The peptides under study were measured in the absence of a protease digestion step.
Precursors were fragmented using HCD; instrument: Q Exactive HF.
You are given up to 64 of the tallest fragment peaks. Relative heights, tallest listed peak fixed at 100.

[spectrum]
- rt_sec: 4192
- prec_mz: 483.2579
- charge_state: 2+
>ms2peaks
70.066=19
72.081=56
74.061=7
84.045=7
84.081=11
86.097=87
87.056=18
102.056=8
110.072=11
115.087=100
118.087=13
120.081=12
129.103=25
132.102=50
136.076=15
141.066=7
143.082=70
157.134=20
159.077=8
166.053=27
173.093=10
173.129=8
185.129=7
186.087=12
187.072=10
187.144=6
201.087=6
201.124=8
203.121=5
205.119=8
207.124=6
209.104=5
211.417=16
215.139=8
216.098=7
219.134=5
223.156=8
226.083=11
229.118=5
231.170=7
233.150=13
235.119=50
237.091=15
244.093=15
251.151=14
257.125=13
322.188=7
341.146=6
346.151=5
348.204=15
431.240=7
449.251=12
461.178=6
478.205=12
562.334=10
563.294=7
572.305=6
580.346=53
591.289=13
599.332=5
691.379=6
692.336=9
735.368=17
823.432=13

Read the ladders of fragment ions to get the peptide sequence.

Precursor m/z = 483.2579, charge = 2+, neutral mass = 964.501 Da.

y-ion ladder, read starting at the C-terminus, from H2O plus a proton (19.018):
y1 132.102: +113.084 = L/I
y2 233.150: +101.048 = T
y? 580.346: +347.196 = a stretch of undetermined residues
y? 823.432: +243.086 = a gap that fits D + Q, or E + N, or G + W (order open)
Subtracting the last y ion from MH+: 142.08 = perhaps A + A

b series, reading in from the N-terminus, initial value a proton (1.007):
b2 143.082: +142.075 = perhaps A + A
b3 257.125: +114.043 = N

Given the precursor mass, the b ion at 257.125 and the y ion at 580.346 break bonds that are 129.04 apart: E

Combined: [gap 142.075]NE[gap 347.196]TL. These steps give only the mass of each gap. L stands for leucine or isoleucine, which have the same mass.

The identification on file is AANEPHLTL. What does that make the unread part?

AA accounts for the 142.075 gap (calc. 142.074).
PHL accounts for the 347.196 gap (calc. 347.196).
Peptide mass: 964.498 Da (calculated).

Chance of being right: 99%
Annotation:
- y1, 132.10
- y2, 233.15
- y5, 580.35
- y7, 823.43
- b2, 143.08
- b3, 257.13
- y2-H2O, 215.14
- y5-H2O, 562.33
- y6-H2O, 691.38
- a2, 115.09
- int. AN, 186.09
- int. PH-CO, 207.12
- int. NE-CO, 216.10
- int. HL-CO, 223.16
- int. NE-H2O, 226.08
- int. PH, 235.12
- int. NE, 244.09
- int. HL, 251.15
- int. NEP, 341.15
- int. PHL, 348.20
- int. PHLT, 449.25
- int. NEPH, 478.21
- Imm-P, 70.07
- Imm-T, 74.06
- Imm-E-H2O, 84.05
- Imm-L/I, 86.10
- Imm-N, 87.06
- Imm-E, 102.06
- Imm-H, 110.07